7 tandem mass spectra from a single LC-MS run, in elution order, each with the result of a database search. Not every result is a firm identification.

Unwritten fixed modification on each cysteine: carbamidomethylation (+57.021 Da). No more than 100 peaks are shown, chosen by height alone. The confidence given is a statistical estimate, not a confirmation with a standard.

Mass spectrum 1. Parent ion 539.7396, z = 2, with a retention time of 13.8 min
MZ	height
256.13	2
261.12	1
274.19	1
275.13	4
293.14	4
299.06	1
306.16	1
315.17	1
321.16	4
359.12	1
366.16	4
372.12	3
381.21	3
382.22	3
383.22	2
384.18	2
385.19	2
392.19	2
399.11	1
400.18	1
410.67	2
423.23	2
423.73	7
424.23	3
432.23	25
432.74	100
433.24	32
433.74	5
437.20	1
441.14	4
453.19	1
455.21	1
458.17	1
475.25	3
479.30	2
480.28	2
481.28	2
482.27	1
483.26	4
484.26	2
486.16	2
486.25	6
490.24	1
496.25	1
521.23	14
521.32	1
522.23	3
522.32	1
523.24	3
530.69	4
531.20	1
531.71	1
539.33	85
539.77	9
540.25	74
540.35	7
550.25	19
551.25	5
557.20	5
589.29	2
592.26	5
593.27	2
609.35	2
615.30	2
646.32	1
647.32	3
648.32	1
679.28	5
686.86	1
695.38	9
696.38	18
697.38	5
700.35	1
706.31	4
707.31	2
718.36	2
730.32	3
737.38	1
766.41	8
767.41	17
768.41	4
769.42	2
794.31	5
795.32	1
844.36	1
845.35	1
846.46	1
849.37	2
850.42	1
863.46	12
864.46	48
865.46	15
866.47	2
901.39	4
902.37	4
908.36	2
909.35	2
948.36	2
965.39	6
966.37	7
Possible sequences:
  LGNDEPM[Oxidation]MR (prob. 80%)
  LGNDEPMM[Oxidation]R (prob. 5%)
Localization is not certain.
Peaks accounted for, taking the likeliest candidate: y2 306.16 | b4 400.18 | y3 453.19 | y4-CH4SO 486.25 | y4 550.25 | y4 iso1 551.25 | y5 679.28 | y6-CH4SO 730.32 | y6 794.31 | y6 iso1 795.32 | y7-CH4SO 844.36 | y8-CH4SO 901.39 | y7 908.36 | y8-NH3 948.36 | y8 965.39
Probable second peptide in the scan: GGVPASQVYAK/2 at m/z 538.79, with y3 381.21 | y4 480.28 | y6 695.38 | y7 766.41 | y8 863.46

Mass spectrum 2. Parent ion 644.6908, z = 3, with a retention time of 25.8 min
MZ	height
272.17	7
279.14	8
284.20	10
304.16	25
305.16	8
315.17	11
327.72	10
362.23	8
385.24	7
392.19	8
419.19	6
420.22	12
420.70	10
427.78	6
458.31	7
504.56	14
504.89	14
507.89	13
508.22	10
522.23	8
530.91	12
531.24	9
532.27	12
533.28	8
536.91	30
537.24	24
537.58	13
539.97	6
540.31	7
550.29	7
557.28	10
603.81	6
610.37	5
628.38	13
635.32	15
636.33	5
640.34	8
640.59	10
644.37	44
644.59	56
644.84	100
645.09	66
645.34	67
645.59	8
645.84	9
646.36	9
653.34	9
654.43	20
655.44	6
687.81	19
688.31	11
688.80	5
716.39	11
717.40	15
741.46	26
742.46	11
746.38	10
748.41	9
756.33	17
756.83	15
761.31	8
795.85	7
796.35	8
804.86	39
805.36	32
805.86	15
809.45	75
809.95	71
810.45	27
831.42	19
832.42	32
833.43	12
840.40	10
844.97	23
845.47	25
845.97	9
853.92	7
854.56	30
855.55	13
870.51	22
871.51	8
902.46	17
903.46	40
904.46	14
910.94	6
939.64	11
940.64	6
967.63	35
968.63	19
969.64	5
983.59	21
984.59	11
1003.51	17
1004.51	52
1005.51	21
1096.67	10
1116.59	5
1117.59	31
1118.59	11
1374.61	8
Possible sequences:
  GSVAPASEHLLSEPVIVAR (prob. 95%)
Molecular formula: C85H142N24O27
Monoisotopic mass: 1931.0476 Da
Share of listed intensity explained: 21%
Residues the ladder does not order: G1-V3, P5-H9, S12-E13, P14-V15, I16-R19
Peaks accounted for: b4 315.17 | y6 2+ 327.72 | y4 458.31 | internal-PASEH 522.23 | y6 654.43 | y6 iso1 655.44 | y15 2+ 809.45 | y15 2+ iso1 809.95 | y15 2+ iso2 810.45 | y16 2+ 844.97 | y16 2+ iso1 845.47 | y16 2+ iso2 845.97 | y8 870.51 | y8 iso1 871.51 | y9 983.59 | y9 iso1 984.59 | y10 1096.67
Probable second peptide in the scan: AVLTADAIIDER/2 at m/z 643.85, with b3 284.20 | y2 304.16 | b4 385.24 | y3 419.19 | y4 532.27 | y6 716.39 | y7 831.42 | y8 902.46 | y9 1003.51 | y10 1116.59

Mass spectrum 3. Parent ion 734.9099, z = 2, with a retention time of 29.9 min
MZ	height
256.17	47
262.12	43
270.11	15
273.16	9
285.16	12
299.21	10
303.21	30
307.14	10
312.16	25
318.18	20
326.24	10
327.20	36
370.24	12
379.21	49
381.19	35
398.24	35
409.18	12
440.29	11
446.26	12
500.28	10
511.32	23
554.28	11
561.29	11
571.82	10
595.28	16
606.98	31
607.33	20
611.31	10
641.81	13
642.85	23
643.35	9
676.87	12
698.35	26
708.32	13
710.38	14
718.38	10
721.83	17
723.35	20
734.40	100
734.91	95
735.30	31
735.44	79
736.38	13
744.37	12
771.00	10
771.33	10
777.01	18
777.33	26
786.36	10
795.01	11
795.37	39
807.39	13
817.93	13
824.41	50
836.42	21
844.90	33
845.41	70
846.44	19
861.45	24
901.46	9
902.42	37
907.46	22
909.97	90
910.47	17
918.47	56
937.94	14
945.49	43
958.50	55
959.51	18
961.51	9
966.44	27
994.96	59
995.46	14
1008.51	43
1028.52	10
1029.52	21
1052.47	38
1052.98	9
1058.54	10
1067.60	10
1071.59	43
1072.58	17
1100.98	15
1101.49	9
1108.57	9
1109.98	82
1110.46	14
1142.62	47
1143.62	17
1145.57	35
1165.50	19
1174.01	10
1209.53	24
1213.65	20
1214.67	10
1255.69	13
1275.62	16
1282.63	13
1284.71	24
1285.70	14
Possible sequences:
  ALAAALLFHDEGLK (prob. 99%)
Molecular formula: C68H109N17O19
Monoisotopic mass: 1467.8086 Da
Share of listed intensity explained: 24%
Residues the ladder does not order: A1-L2, E11-K14
Peaks accounted for: b3 256.17 | y3-H2O 299.21 | b4 327.20 | a5 370.24 | b5 398.24 | y4 446.26 | b6 511.32 | y5 561.29 | y10 2+ 571.82 | y11 2+ 607.33 | y12 2+ 642.85 | y12 2+ iso1 643.35 | y6 698.35 | y7 845.41 | y8 958.50 | y8 iso1 959.51 | y9 1071.59 | y9 iso1 1072.58 | y10 1142.62 | y10 iso1 1143.62 | y11 1213.65 | y11 iso1 1214.67 | y12 1284.71 | y12 iso1 1285.70
Probable second peptide in the scan: GFGFIAQDDGGADVFCHHTAIQTDGFR/4 at m/z 735.58, with b3 262.12 | y3 379.21 | b4 409.18 | y5 595.28 | y6 723.35 | y8 907.46 | y9 1008.51 | y10 1145.57 | y11 1282.63

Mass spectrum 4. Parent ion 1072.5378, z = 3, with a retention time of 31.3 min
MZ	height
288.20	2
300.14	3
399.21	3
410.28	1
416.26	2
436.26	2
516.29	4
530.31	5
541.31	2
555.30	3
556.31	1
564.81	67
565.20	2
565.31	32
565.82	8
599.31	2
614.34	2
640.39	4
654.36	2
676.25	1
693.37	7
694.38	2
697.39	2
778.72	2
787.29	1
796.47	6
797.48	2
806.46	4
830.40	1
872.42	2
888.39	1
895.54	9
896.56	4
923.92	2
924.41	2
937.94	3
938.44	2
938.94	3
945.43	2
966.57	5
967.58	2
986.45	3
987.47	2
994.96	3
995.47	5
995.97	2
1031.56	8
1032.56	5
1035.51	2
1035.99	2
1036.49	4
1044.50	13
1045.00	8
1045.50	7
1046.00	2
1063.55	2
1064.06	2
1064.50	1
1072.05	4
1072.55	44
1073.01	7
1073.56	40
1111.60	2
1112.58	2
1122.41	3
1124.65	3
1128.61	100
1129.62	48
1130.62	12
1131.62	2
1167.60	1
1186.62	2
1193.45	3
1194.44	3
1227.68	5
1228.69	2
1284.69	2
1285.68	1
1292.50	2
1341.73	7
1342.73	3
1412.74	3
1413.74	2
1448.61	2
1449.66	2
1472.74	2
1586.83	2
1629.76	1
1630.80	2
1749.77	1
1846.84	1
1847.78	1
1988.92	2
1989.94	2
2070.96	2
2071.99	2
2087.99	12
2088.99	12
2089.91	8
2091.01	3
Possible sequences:
  KLPAMVGVVAGTCQGCNMNVPPQLYNQLR (prob. 99%)
Molecular formula: C137H227N41O40S4
Monoisotopic mass: 3214.5872 Da
Share of listed intensity explained: 73%
Residues the ladder does not order: K1-A4, G7-V8, G11-T12, G15-C16, P22-Q23, L28-R29
Peaks accounted for: y2 288.20 | internal-PAM 300.14 | internal-PAMV 399.21 | b4 410.28 | y3 416.26 | internal-PPQL 436.26 | y8 2+ 516.29 | y4 530.31 | b5 541.31 | internal-PAMVGV 555.30 | internal-PAMVGV iso1 556.31 | y9 2+ 564.81 | y9 2+ iso1 565.31 | y9 2+ iso2 565.82 | y10 2+ 614.34 | b6 640.39 | y5 693.37 | b8 796.47 | b8 iso1 797.48 | y6 806.46 | b17 2+ 872.42 | b9 895.54 | b18 2+ 937.94 | b18 2+ iso1 938.44 | b18 2+ iso2 938.94 | b10 966.57 | b10 iso1 967.58 | b19-NH3 2+ 986.45 | b19 2+ 994.96 | b19 2+ iso1 995.47 | b19 2+ iso2 995.97 | y8 1031.56 | y8 iso1 1032.56 | b20-H2O 2+ 1035.51 | b20-NH3 2+ 1035.99 | b20-NH3 2+ iso1 1036.49 | b20 2+ 1044.50 | b20 2+ iso1 1045.00 | b20 2+ iso2 1045.50 | b20 2+ iso3 1046.00 | y9-NH3 1111.60 | b12 1124.65 | y9 1128.61 | y9 iso1 1129.62 | y9 iso2 1130.62 | y9 iso3 1131.62 | y10 1227.68 | b13 1284.69 | y11 1341.73 | y11 iso1 1342.73 | b14 1412.74 | y13 1586.83 | b19 1988.92 | b20-NH3 2070.96 | b20 2087.99 | b20 iso1 2088.99

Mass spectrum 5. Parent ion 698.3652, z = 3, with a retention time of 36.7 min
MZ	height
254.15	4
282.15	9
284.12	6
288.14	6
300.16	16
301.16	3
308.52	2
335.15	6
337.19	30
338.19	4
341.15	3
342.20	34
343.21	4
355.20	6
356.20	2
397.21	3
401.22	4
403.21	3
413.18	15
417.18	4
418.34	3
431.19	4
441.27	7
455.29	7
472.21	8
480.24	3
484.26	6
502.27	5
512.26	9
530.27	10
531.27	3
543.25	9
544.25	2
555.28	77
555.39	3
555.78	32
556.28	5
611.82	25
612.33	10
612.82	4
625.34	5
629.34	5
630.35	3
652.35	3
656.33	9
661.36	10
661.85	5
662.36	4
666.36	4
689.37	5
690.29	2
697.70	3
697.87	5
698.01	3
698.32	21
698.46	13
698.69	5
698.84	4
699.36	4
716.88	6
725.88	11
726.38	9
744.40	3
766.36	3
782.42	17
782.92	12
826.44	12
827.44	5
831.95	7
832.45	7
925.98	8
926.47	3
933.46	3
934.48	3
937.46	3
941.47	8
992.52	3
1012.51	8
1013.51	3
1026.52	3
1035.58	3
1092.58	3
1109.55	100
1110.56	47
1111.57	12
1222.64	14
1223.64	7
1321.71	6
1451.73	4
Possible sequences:
  EIGMVLEVLPADGLLAHCR (prob. 99%)
Molecular formula: C91H153N25O27S2
Monoisotopic mass: 2092.0809 Da
Share of listed intensity explained: 74%
Residues the ladder does not order: E1-I2, G13-L14, C18-R19
Peaks accounted for: b3-H2O 282.15 | internal-PAD 284.12 | internal-GMV 288.14 | b3 300.16 | b3 iso1 301.16 | y2 335.15 | internal-PADG 341.15 | internal-VLE 342.20 | internal-VLE iso1 343.21 | internal-LPAD 397.21 | internal-IGMV 401.22 | b4-H2O 413.18 | b4 431.19 | internal-VLEV 441.27 | internal-LEVL 455.29 | y3 472.21 | a5 502.27 | b5-H2O 512.26 | b5 530.27 | b5 iso1 531.27 | y4 543.25 | y4 iso1 544.25 | y10 2+ 555.28 | y10 2+ iso1 555.78 | y10 2+ iso2 556.28 | y11 2+ 611.82 | b6-H2O 625.34 | y12-H2O 2+ 652.35 | y5 656.33 | y12 2+ 661.36 | y13-H2O 2+ 716.88 | y13 2+ 725.88 | y13 2+ iso1 726.38 | y14 2+ 782.42 | y14 2+ iso1 782.92 | y7 826.44 | y7 iso1 827.44 | y15 2+ 831.95 | y17 2+ 925.98 | y8 941.47 | y9 1012.51 | y9 iso1 1013.51 | y10 1109.55 | y10 iso1 1110.56 | y11 1222.64 | y11 iso1 1223.64 | y12 1321.71

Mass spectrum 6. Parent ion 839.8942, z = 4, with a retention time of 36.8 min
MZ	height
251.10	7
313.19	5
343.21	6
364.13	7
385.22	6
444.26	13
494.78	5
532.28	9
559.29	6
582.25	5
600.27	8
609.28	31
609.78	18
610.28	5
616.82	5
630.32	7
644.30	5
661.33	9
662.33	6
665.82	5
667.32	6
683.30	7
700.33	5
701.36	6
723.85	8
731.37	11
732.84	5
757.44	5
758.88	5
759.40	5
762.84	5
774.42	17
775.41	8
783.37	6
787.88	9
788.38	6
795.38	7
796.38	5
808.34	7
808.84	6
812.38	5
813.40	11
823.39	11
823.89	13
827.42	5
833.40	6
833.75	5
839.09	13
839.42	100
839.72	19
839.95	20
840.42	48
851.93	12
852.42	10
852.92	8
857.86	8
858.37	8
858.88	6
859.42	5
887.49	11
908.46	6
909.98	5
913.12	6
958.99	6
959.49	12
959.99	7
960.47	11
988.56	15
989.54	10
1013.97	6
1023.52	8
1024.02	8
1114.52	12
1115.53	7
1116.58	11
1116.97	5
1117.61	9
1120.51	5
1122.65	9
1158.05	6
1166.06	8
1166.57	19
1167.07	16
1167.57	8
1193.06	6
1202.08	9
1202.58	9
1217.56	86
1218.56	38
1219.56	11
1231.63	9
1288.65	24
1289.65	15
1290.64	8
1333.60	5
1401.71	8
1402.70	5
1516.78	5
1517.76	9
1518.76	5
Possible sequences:
  YSMPFFVHPYADCVLQALPCTQTADTPAR (prob. 99%)
Molecular formula: C150H222N38O44S3
Monoisotopic mass: 3355.5464 Da
Share of listed intensity explained: 30%
Residues the ladder does not order: Y1-S2, M3-C13, L15-A17, A24-D25, P27-R29
Peaks accounted for: b2 251.10 | internal-LQA 313.19 | y3 343.21 | b3-H2O 364.13 | y4 444.26 | y11-H2O 2+ 600.27 | y11 2+ 609.28 | y11 2+ iso1 609.78 | y11 2+ iso2 610.28 | y6 630.32 | y12 2+ 665.82 | y7 731.37 | b13 2+ 808.34 | b13 2+ iso1 808.84 | y15-NH3 2+ 813.40 | b14 2+ 857.86 | b14 2+ iso1 858.37 | b14 2+ iso2 858.88 | y8 859.42 | y9 960.47 | b17 2+ 1013.97 | y10 1120.51 | y11 1217.56 | y11 iso1 1218.56 | y11 iso2 1219.56
Probable second peptide in the scan: IAGNDGATLWDLGDGATLLEFHTK/3 at m/z 839.09, with y4 532.28 | y5 661.33 | b8 700.33 | b11 1114.52 | y11 1231.63 | y12 1288.65

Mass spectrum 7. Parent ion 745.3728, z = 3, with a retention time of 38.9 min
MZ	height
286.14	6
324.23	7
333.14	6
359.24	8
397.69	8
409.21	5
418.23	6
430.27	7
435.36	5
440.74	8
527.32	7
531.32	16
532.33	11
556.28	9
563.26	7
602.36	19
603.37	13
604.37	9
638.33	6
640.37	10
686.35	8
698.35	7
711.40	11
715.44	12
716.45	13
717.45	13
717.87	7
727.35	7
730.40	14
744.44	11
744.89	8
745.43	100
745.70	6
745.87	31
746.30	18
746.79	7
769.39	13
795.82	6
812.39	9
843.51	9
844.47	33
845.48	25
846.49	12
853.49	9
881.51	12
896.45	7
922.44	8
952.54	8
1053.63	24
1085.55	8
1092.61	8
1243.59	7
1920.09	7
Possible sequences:
  STGSILGIDFGTTNTAAAFFDK (prob. 90%)
Molecular formula: C100H152N24O34
Monoisotopic mass: 2233.0903 Da
Share of listed intensity explained: 10%
Residues the ladder does not order: S1-S4, I5-F10, G11-T12, T13-T15, F20-K22
Peaks accounted for: b4 333.14 | y3 409.21 | y4 556.28 | y6 698.35 | b8-H2O 711.40 | y7 769.39 | y10 1085.55 | y12 1243.59

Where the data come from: This one is from Myxococcus xanthus DK 1622. The proteins were cleaved with trypsin. Precursors were fragmented using HCD; instrument: Orbitrap Exploris 480.